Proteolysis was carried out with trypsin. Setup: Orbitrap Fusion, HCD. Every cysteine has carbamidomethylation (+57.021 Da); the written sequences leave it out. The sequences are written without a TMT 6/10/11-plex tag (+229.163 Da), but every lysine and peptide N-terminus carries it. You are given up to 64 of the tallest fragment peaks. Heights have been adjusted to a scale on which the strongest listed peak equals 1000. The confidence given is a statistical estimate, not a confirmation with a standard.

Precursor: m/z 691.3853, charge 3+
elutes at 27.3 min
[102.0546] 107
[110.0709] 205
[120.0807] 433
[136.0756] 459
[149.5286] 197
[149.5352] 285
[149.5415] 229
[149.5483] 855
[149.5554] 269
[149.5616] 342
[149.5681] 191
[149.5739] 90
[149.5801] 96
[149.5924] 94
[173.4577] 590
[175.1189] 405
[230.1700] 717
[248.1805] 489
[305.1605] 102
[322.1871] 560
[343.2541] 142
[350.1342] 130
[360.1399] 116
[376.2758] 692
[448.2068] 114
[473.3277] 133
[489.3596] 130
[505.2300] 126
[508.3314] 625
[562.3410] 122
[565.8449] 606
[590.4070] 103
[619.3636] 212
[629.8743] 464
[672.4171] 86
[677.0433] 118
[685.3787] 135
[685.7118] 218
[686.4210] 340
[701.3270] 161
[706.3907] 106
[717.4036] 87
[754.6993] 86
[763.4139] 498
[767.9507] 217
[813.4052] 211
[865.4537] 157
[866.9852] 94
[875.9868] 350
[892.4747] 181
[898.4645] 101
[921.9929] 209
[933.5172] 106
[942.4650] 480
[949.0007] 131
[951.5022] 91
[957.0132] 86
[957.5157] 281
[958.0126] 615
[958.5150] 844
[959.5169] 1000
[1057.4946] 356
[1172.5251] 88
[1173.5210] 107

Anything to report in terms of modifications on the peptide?
No, nothing to report.

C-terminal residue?
That is arginine (R).

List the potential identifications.
LTKVDDQIYSEFR
Match probability: 99%
Alternative assignments: none

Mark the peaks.
102.0546 E immonium | 120.0807 F immonium | 136.0756 Y immonium | 175.1189 y1 | 230.1700 tag ion | 305.1605 y2-17 | 322.1871 y2 | 343.2541 b1 | 508.3314 b5(2+) | 565.8449 b6(2+) | 629.8743 b7(2+) | 685.3787 p-18(3+) | 685.7118 p-17(3+) | 686.4210 b8(2+) | 701.3270 y5 | 767.9507 b9(2+) | 865.4537 y12(2+) | 866.9852 b11-18(2+) | 875.9868 b11(2+) | 942.4650 y7 | 1057.4946 y8 | 1172.5251 y9 | 1173.5210 y9+i

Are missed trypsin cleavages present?
1, after K3.

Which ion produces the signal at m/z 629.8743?
At m/z 629.8743 the ion is b7(2+), which denotes the first 7 residues (LTKVDDQ), charge 2+.

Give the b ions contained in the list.
b1, b5, b6, b7, b8, b9 and b11.